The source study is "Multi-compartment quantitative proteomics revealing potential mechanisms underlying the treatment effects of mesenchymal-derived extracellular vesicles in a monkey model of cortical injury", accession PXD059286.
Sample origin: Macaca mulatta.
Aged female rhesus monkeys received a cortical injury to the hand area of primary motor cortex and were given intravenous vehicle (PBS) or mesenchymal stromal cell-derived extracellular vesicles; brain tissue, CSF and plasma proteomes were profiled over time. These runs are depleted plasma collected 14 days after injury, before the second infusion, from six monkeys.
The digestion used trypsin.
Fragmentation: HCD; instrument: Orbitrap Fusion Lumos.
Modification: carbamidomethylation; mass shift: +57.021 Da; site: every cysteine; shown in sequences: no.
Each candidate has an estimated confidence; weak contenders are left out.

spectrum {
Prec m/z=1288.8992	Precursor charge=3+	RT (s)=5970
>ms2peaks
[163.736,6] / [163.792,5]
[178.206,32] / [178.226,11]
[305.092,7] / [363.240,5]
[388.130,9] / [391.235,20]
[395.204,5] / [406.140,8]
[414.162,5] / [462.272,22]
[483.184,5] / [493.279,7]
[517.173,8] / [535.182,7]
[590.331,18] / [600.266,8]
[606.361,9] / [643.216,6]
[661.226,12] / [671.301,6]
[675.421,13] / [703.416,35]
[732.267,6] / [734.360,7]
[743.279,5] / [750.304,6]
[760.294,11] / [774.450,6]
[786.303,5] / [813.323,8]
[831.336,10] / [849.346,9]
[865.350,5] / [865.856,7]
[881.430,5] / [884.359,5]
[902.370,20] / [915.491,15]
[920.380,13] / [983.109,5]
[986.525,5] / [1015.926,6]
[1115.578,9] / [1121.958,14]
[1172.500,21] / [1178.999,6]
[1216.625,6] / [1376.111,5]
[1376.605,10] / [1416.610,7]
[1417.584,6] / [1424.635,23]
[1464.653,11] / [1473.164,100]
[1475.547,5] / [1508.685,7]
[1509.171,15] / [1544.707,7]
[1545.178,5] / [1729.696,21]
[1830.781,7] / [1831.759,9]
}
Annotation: [(395.20, "y3 +GYR"), (734.36, "y7"), (881.43, "y8 +F"), (1172.50, "y10 +CM"), (1729.70, "y15"), (865.35, "y15++"), (1015.93, "y18++ +AET"), (1121.96, "y20++ +PD"), (1376.11, "y25++"), (1424.64, "y26++ +P"), (1473.16, "y27++ +P"), (1508.69, "y28++ +A"), (305.09, "b3 +CSG"), (406.14, "b4 +T"), (535.18, "b5 +E"), (849.35, "b9"), (920.38, "b10 +A"), (1464.65, "y27-NH3++"), (388.13, "b4-H2O"), (517.17, "b5-H2O"), (661.23, "b7-H2O"), (760.29, "b8-H2O"), (831.34, "b9-H2O"), (902.37, "b10-H2O"), (391.24, "internal PPPV"), (462.27, "internal PPPVA"), (493.28, "internal PPVAQ"), (590.33, "internal PPPVAQ"), (606.36, "internal PPVAQL"), (865.86, "y15++ isotope"), (1376.61, "y25++ isotope")]
Candidates, best first:
1) CSGTEGSVAAPPPVAQLPDAETPSEEDCMFGN[Ammonia-loss]GKGYR (confidence 40%)
Neutral mass: 3863.676 Da